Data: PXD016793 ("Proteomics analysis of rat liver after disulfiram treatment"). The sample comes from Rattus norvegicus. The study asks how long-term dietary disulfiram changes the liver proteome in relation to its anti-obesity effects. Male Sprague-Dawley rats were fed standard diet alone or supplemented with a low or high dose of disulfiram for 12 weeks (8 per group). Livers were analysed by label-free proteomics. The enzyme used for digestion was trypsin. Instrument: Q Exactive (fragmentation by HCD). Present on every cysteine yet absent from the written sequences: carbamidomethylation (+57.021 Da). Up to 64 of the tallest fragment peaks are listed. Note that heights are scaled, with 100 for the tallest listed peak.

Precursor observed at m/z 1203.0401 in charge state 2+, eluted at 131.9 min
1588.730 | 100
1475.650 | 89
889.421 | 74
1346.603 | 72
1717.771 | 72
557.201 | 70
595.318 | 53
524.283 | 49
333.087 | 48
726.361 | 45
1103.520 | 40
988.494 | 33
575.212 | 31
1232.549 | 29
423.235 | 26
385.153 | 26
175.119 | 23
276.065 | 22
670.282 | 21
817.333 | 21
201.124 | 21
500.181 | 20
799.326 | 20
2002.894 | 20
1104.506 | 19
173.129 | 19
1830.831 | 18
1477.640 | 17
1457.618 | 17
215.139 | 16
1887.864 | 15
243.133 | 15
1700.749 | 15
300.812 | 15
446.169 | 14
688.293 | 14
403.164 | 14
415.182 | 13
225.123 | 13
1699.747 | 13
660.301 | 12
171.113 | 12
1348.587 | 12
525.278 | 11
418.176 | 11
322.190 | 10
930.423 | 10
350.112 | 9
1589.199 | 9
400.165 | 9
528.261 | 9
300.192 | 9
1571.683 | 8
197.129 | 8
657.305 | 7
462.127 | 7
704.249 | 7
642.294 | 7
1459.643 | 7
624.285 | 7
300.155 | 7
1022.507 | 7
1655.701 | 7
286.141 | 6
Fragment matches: 175.119: y1 +R; 322.190: y2 +F; 423.235: y3 +T; 524.283: y4 +T; 595.318: y5 +A; 726.361: y6 +M; 889.421: y7 +Y; 988.494: y8 +V; 1103.520: y9 +D; 1232.549: y10 +E; 1346.603: y11 +N; 1475.650: y12 +E; 1588.730: y13 +L; 1717.771: y14 +E; 1887.864: y16 +GL; 2002.894: y17 +D; 243.133: b2 +EL; 403.164: b3 +C; 575.212: b5 +DG; 688.293: b6 +L; 817.333: b7 +E; 930.423: b8 +L; 1457.618: y12-H2O; 1571.683: y13-NH3; 1699.747: y14-H2O; 1700.749: y14-NH3; 225.123: b2-H2O; 385.153: b3-H2O; 500.181: b4-H2O; 557.201: b5-H2O; 670.282: b6-H2O; 799.326: b7-H2O; 215.139: a2; 660.301: a6; 171.113: int(GL); 276.065: int(CD); 286.141: int(DGL); 300.155: int(GLE); 333.087: int(CDG); 415.182: int(DGLE); 446.169: int(LCDG)
Likeliest peptide: ELCDGLELENEDVYMATTFR, confident
Elemental formula: C102H157N25O38S2
Theoretical neutral mass: 2404.0563 Da
Backbone bonds with an ion: 18 of 19
Measured neutral mass: 2404.066 Da